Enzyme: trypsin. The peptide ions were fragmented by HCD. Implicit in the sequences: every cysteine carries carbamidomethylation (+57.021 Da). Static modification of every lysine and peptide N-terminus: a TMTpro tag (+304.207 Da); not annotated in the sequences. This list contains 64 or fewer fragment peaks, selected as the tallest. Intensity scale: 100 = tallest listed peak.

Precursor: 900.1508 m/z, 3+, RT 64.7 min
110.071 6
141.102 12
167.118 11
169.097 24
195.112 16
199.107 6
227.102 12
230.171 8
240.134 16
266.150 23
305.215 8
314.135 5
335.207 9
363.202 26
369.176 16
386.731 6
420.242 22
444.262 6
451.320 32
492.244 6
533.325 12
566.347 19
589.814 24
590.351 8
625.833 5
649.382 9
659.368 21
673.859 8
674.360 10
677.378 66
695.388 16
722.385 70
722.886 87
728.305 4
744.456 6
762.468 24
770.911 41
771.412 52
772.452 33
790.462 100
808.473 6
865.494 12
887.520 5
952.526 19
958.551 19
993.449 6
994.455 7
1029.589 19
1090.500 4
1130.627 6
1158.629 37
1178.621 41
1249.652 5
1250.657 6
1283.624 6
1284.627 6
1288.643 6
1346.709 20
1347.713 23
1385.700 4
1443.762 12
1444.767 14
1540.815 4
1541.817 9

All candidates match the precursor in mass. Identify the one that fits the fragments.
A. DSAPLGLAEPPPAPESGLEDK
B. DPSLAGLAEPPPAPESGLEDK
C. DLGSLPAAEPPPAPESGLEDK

Best fit: C
For the b and y ions, the match counts are 19 for A, 19 for B and 24 for C.

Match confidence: 0.99
Ion assignments: int PA-CO 141.102 | int PP-CO 167.118 | int PA 169.097 | int PP 195.112 | int EP-CO 199.107 | int EP 227.102 | int PAA 240.134 | int PPA 266.150 | tag ion 305.215 | int PES 314.135 | int PPPA 363.202 | int PAAE 369.176 | b1 420.242 | y1 451.320 | int PPAPE 492.244 | b2 533.325 | y2 566.347 | y8(2+) 589.814 | b3 590.351 | a4 649.382 | b4-H2O 659.368 | y10(2+) 673.859 | y10(2+)+i 674.360 | b4 677.378 | y3 695.388 | y11(2+) 722.385 | y11(2+)+i 722.886 | a5 762.468 | y12(2+) 770.911 | y12(2+)+i 771.412 | b5-H2O 772.452 | b5 790.462 | y4 808.473 | y5 865.494 | b6 887.520 | y6 952.526 | b7 958.551 | b8 1029.589 | b9 1158.629 | y8 1178.621 | y9 1249.652 | y9+i 1250.657 | y10 1346.709 | y10+i 1347.713 | y11 1443.762 | y11+i 1444.767 | y12 1540.815